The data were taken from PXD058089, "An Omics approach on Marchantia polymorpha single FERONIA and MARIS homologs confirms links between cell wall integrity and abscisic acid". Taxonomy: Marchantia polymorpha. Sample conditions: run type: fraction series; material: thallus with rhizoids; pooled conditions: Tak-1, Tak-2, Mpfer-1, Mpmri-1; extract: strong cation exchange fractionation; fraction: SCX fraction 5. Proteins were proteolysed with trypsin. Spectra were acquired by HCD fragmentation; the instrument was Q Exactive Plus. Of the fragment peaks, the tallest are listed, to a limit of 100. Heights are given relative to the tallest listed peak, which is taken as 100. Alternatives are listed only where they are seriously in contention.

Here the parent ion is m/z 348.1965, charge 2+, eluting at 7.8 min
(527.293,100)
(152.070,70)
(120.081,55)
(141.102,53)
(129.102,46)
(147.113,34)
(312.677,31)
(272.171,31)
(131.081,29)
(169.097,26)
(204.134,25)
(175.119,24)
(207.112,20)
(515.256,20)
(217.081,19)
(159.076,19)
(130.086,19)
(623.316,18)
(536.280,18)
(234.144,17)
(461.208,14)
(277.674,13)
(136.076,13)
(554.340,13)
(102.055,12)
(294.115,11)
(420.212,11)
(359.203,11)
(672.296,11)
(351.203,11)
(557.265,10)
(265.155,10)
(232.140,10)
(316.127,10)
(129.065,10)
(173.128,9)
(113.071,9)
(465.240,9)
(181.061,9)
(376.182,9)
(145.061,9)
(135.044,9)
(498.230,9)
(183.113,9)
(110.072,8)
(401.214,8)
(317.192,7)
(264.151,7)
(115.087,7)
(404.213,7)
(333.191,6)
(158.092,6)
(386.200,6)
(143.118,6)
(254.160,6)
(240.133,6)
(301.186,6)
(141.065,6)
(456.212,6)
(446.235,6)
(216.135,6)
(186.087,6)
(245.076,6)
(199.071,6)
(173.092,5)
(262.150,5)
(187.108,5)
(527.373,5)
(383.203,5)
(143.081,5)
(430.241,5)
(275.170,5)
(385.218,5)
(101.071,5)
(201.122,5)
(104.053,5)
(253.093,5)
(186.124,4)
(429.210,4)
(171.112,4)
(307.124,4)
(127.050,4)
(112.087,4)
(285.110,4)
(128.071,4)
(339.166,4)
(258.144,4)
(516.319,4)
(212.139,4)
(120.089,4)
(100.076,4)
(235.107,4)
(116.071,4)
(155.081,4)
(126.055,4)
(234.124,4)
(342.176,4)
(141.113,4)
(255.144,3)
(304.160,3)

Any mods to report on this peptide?
No.

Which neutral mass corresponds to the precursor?
Take the m/z, subtract 1.00728, multiply what remains by 2, and you get 694.378 Da.

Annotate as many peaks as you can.
175.119 y1 +R, 262.150 y2 +S, 359.203 y3 +P, 430.241 y4 +A, 527.293 y5 +P, 264.151 y5²⁺, 312.677 y6²⁺ +P, 169.097 b2 +AP, 158.092 y1-NH3, 342.176 y3-NH3, 207.112 y4-NH3²⁺, 255.144 y5-H2O²⁺, 304.160 y6-NH3²⁺, 141.102 a2, 112.087 imm(R-NH3)

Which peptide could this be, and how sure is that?
APPAPSR - 0.99

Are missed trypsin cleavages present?
Missed sites: 0.

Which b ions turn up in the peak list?
b2.

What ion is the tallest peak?
What appears at m/z 527.293 is y5, namely the last 5 residues (PAPSR), charge 1+.

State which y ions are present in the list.
y1, y2, y3, y4, y5 and y6.